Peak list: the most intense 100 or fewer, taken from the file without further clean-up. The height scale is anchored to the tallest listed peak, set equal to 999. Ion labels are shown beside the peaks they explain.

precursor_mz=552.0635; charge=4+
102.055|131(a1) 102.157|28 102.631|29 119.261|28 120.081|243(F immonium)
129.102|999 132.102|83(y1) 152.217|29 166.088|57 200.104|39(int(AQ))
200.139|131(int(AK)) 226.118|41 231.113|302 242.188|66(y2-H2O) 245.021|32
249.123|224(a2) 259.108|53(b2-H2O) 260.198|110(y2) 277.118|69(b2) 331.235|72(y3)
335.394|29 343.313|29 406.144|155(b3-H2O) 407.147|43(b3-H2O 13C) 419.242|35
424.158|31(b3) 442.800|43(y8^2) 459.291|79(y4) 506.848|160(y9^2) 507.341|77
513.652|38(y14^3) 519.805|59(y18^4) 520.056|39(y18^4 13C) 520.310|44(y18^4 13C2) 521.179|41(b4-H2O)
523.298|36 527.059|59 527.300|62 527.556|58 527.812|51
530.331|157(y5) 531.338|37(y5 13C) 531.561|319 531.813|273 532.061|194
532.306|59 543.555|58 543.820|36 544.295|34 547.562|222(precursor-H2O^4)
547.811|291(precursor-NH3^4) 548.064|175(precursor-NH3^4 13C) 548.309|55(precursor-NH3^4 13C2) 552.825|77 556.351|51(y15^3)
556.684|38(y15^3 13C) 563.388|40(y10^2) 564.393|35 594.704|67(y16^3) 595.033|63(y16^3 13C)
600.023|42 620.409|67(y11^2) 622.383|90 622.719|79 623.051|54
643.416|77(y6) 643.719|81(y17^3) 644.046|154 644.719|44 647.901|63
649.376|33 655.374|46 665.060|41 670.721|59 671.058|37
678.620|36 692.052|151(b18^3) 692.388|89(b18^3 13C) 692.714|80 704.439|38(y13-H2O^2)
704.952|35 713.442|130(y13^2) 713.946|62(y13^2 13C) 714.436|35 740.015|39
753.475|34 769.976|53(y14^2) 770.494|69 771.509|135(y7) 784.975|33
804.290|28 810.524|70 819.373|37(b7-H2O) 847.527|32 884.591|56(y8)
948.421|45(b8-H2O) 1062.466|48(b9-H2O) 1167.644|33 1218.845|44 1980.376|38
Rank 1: EFM[+15.9949]DKLGENLKIKLAQAKL (0.99)
Modifications: oxidation on M3
Formula: C99H169N25O29S
Bonds covered: 17 of 18
From protein: Isocitrate dehydrogenase [NADP] cytoplasmic (IDH1, O75874)
Order not shown by the fragments: G7-E8

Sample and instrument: The material is from Homo sapiens. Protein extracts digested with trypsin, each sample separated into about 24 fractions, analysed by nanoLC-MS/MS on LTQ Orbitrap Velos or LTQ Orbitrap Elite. MS2 fragmentation method: HCD.